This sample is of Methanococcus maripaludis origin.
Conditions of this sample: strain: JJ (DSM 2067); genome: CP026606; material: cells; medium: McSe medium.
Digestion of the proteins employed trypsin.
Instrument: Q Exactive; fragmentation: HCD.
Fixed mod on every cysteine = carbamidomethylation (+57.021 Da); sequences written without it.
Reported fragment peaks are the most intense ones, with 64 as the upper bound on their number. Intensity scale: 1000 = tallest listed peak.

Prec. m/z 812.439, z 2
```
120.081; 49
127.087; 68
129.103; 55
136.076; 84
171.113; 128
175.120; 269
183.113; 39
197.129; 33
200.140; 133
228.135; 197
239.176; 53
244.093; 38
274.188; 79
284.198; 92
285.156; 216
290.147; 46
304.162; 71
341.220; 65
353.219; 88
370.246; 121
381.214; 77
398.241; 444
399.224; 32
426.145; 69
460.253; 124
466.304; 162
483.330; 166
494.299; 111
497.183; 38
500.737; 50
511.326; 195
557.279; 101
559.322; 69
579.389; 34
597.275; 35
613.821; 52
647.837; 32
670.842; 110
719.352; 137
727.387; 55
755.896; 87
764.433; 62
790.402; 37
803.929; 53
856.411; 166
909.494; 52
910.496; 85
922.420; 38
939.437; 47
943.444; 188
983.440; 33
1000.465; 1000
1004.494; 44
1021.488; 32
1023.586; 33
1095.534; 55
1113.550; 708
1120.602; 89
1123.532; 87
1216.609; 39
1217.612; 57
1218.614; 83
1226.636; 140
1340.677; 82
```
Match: IGLNIIGSHCVGIDR (99%)
PTMs: only the fixed ones | Molecular formula: C69H118N22O21S | Monoisotopic mass: 1622.8563 Da | Share of listed intensity explained: 75% | Backbone bonds with an ion: 13 of 14 | Measured neutral mass: 1622.863 Da | Order not shown by the fragments: G12-I13
Peaks accounted for: 1000.465: y(9); 1113.550: y(10); 398.241: b(4); 175.120: y(1); 285.156: GLN internal; 228.135: LN internal; 511.326: b(5); 943.444: y(8); 856.411: y(7); 483.330: a(5); 1226.636: y(11); 719.352: y(6); 200.140: LN-28 internal; 171.113: b(2); 460.253: y(4); 370.246: a(4); 494.299: b(5)-17; 670.842: y(12)^2; 557.279: y(10)^2; 284.198: b(3); 755.896: y(14)^2; 1340.677: y(12); 381.214: b(4)-17; 559.322: y(5); 341.220: LNI internal; 1095.534: y(10)-18; 727.387: y(13)^2; 803.929: parent-17^2; 613.821: y(11)^2; 500.737: y(9)^2; 290.147: y(2); 983.440: y(9)-17